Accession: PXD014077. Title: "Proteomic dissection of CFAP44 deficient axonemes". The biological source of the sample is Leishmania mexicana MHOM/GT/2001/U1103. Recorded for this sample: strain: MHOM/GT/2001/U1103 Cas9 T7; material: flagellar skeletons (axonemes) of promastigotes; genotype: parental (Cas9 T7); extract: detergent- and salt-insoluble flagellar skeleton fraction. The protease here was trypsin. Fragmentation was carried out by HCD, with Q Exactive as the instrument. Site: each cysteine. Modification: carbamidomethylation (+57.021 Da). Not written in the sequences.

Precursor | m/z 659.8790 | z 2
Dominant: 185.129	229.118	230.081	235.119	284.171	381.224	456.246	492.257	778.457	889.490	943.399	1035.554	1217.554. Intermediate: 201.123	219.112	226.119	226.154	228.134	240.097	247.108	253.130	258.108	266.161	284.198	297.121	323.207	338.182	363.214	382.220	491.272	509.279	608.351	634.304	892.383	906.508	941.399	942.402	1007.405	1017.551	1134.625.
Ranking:
  ALVEQGLVQPHK, confident
Formula: C59H99N17O17; Theoretical neutral mass: 1317.7405 Da; Precursor error: +2.2 ppm; Cleavages seen: 8 of 11; From protein: Uncharacterized protein (LMXM_32_0140, E9B3J2); Location: 318-329; Neutral mass: 1317.743 Da; Residues the ladder does not order: A1-L2, G6-L7, H11-K12
Peak assignments:
185.129 → b2+
201.123 → int. VE-CO
226.119 → int. QP
228.134 → int. VQ
229.118 → int. VE
235.119 → int. PH
240.097 → int. EQ-H2O
258.108 → int. EQ
266.161 → y2-H2O+
284.171 → y2+
284.198 → b3+
363.214 → y3-H2O+
381.224 → y3+
491.272 → y4-H2O+
492.257 → y4-NH3+
509.279 → y4+
608.351 → y5+
778.457 → y7+
889.490 → y8-NH3+
906.508 → y8+
1017.551 → y9-H2O+
1035.554 → y9+
1134.625 → y10+